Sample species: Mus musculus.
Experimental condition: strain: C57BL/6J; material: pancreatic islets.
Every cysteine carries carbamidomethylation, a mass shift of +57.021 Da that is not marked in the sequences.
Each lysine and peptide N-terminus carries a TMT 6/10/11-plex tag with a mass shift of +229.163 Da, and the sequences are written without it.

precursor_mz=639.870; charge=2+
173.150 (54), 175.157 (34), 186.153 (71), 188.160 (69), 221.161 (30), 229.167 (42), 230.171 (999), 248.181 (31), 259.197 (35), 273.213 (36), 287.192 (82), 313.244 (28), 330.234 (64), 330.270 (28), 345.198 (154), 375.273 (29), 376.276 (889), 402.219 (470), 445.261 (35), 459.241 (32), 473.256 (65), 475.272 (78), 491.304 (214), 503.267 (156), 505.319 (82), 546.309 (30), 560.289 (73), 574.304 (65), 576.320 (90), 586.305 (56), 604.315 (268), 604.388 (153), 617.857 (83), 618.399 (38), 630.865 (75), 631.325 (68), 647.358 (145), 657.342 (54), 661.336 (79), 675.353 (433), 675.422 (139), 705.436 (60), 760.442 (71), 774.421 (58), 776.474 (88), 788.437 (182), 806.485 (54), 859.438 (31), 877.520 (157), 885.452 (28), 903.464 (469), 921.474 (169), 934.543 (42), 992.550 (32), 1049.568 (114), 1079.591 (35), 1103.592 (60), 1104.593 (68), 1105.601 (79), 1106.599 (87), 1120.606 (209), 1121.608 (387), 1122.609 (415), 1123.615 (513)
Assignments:
- y(1), 376.276
- y(2), 491.304
- y(3), 604.388
- y(4), 675.422
- y(5), 776.474
- y(6), 877.520
- y(7), 992.550
- b(1), 287.192
- b(2), 402.219
- b(3), 503.267
- b(4), 604.315
- b(5), 675.353
- b(6), 788.437
- b(7), 903.464
- b(4)-H2O, 586.305
- b(5)-H2O, 657.342
- b(7)-H2O, 885.452
- a(1), 259.197
- a(3), 475.272
- a(4), 576.320
- a(5), 647.358
- a(6), 760.442
- prec-H2O 2+, 630.865
- whole tag, 230.171
Ranked matches:
1. GN(+0.98)TTAIDK	secure
Modifications: deamidation on N2 | Matched intensity: 59% | Cleavages seen: 7 of 7 | Source protein: Cell adhesion molecule CEACAM1 (Ceacam1, P31809) | Residues: 70-77 | Species: Mus musculus | Precursor neutral mass: 1277.725 Da | Residues whose order the peaks leave open: none